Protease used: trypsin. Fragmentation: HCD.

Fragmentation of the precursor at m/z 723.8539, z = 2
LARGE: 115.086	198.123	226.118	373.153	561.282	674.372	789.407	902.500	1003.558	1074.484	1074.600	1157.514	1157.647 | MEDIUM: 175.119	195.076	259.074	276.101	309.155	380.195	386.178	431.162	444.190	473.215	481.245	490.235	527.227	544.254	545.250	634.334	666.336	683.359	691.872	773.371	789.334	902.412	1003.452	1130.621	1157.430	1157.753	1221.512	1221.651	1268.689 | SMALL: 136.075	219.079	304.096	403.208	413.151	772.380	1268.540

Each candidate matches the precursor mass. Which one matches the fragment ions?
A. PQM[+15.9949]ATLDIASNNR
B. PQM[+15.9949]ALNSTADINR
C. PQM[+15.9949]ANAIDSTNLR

The peptide is PQM[+15.9949]ATLDIASNNR (A). A count of matched b and y ions gives 6 for A, 4 for B and 4 for C.

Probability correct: 0.99
Ions assigned: 175.119 y1, 198.123 a2, 226.118 b2, 309.155 b3-64, 373.153 b3, 380.195 b4-64, 386.178 y3-17, 403.208 y3, 444.190 b4, 490.235 y4, 527.227 b5-18